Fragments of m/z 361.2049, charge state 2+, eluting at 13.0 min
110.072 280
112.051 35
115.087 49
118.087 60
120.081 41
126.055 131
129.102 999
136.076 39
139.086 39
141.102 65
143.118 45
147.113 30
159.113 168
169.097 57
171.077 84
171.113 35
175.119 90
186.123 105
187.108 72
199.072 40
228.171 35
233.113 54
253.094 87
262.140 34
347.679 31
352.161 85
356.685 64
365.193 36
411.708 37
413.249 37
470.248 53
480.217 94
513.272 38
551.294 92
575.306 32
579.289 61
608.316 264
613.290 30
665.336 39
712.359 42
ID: LGGGVYR (probable)
PTMs: none
Molecular formula: C32H52N10O9
Calculated monoisotopic mass: 720.3919 Da
Error: +4.7 ppm
Share of listed intensity explained: 15%
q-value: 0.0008
Observed mass: 720.395 Da
Stretches of unproven order: G3-Y6
Peak annotations:
immonium Y: 136.076
a2: 143.118
b2: 171.113
y1: 175.119
y5: 551.294
y6: 608.316

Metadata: The sample was digested using trypsin. MS/MS on Q Exactive, fragmentation by HCD.